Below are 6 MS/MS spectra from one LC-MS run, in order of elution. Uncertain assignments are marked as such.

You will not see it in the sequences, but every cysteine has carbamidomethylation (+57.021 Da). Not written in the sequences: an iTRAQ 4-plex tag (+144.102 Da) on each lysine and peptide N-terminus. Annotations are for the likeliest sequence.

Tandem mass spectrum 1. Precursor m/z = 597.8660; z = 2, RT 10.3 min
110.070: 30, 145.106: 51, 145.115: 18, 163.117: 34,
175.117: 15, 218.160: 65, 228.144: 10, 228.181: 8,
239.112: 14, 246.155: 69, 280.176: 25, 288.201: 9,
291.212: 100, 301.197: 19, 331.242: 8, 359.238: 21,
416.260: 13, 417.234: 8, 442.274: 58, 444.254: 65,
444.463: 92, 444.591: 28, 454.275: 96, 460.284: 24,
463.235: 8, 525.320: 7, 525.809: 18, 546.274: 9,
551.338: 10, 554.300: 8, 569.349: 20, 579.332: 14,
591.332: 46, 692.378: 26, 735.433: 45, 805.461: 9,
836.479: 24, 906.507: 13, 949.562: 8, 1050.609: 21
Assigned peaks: no ion series assigned
Potential peptides: no peptide assigned

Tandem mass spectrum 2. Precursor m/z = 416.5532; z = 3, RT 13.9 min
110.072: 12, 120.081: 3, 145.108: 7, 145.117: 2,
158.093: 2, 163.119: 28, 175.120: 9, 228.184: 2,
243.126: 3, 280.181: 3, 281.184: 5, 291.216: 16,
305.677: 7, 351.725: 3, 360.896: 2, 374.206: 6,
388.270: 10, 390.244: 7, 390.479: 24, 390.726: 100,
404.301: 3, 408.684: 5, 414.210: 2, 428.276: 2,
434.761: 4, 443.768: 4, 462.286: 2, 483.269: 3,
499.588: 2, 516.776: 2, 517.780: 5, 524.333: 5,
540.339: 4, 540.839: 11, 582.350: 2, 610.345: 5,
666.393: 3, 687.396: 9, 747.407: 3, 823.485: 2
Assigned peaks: no ion series assigned
Potential peptides: no peptide assigned

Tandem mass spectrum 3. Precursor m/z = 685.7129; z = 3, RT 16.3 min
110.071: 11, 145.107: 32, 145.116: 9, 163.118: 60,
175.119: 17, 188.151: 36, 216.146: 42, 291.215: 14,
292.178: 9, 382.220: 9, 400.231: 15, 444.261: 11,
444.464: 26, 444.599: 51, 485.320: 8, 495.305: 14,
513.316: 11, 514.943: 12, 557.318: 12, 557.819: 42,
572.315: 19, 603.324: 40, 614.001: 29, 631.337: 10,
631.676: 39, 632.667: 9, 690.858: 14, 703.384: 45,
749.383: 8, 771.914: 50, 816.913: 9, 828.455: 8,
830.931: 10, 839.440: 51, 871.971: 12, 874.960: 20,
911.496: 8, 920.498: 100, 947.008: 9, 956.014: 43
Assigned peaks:
- y1, 291.215
- y6, 920.498
- y11^2+, 771.914
- y13^2+, 871.971
- y14^3+, 614.001
- b1, 216.146
- b4, 513.316
- b13^2+, 839.440
- y14-H2O^2+, 911.496
- b4-H2O, 495.305
- b13-NH3^2+, 830.931
- a1, 188.151
- a4, 485.320
Potential peptides:
1. APVTGYVRFLNEWSK [0.30]

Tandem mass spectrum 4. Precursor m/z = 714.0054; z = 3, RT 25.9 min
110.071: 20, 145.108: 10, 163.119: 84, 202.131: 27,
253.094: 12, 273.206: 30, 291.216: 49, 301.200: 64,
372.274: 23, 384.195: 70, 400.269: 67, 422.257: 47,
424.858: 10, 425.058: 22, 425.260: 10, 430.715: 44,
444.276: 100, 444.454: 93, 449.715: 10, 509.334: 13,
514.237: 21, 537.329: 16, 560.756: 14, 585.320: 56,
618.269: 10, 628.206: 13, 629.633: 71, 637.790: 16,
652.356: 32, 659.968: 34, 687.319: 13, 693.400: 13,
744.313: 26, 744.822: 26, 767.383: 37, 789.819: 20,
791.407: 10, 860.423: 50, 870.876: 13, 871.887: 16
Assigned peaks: no ion series assigned
Potential peptides: not identified

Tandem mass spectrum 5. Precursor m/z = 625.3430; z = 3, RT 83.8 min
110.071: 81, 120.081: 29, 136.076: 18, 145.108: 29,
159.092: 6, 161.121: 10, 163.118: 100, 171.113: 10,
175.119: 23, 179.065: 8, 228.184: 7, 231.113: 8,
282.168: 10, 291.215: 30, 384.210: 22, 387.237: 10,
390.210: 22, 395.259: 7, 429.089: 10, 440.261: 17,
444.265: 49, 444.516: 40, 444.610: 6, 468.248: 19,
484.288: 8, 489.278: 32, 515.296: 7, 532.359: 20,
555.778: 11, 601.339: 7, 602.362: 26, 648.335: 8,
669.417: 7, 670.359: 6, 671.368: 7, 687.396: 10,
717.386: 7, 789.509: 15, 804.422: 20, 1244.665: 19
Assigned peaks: no ion series assigned
Potential peptides: none found

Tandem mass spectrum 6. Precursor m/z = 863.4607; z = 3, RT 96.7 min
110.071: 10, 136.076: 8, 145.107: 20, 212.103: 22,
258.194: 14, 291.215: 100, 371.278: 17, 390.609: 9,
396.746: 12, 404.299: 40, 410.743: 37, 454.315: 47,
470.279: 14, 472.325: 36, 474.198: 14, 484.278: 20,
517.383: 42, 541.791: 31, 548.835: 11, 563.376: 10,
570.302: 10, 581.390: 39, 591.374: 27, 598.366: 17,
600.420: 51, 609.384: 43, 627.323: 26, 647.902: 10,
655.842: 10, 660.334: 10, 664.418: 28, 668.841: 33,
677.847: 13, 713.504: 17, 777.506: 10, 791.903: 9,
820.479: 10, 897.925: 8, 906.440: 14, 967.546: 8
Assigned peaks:
- y1, 291.215
- y2, 404.299
- y3, 517.383
- y4, 664.418
- y5, 777.506
- b1, 258.194
- b2, 371.278
- b3, 472.325
- b4, 609.384
- b6, 820.479
- b6^2+, 410.743
- b7, 967.546
- b7^2+, 484.278
- y4-CH4SO, 600.420
- y5-CH4SO, 713.504
- b3-H2O, 454.315
- b4-H2O, 591.374
- b11-NH3^2+, 668.841
- a4, 581.390
- internal PN, 212.103
- imm(H), 110.071
Potential peptides:
1. IITHPNFNGNTLDNDIM[Oxidation]LIK selected as M+1 [0.90]
Order not shown by the fragments: P5-N6, N8-D15

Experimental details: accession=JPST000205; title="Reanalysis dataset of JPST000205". Origin (species): Homo sapiens. Experimental condition: strain: HCT116; material: cells; health: colorectal cancer; itraq mix: metastatic clone (116, 117) vs non-metastatic parent clone (114, 115). Peptides were generated by digestion with trypsin. Acquisition instrument: LTQ Orbitrap Velos.